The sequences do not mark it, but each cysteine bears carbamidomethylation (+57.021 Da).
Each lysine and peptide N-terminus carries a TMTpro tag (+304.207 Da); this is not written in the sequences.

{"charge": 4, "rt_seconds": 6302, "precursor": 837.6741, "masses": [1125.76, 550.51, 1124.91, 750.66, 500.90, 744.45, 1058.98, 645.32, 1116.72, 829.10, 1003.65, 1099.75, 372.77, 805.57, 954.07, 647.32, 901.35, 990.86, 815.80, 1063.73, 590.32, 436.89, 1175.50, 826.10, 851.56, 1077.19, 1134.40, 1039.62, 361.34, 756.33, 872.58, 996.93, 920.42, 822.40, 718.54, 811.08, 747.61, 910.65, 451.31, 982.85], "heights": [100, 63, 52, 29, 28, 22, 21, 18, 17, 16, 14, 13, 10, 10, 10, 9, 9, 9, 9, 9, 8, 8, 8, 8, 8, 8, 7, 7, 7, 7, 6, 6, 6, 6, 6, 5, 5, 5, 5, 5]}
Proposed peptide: GGPEVQQVPAGERPLWFICSGMGTQWR
Match probability: 0.90
Lower-ranked matches: n/a
Mods: only the fixed ones
Chemical formula: C143[13C]7H228N40[15N]2O41S2
Calculated mass: 3346.6664 Da
Intensity explained: 53%
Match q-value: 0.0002
Residues whose order the peaks leave open: G1-E4, P9-R13, P14-L15, W16-F17, I18-M22, T24-Q25, W26-R27
Ion assignments: 361.34: y2, 590.32: y4, 647.32: y5, 750.66: y19^3, 826.10: y21^3, 645.32: b4, 744.45: b5, 372.77: b5^2, 872.58: b6, 436.89: b6^2, 500.90: b7^2, 1099.75: b8, 550.51: b8^2, 805.57: b13^2, 910.65: b15^2, 1077.19: b17^2, 1003.65: b16^2 or y16-H2O^2, 1124.91: y19^2 or b18-H2O^2

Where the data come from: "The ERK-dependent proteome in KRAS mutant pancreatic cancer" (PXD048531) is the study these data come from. The sample is from Homo sapiens. Experimental condition: material: cultured cells; health: pancreatic ductal adenocarcinoma (KRAS mutant); extract: total peptides (global proteome); multiplexed conditions: SCH772984 1 uM vs vehicle (DMSO), 1 h and 24 h; fraction: 16. Proteolytic enzyme: trypsin. Spectra were acquired by CID fragmentation; the instrument was Orbitrap Fusion Lumos. Fragments were measured at unit resolution, so match them within 0.5 m/z.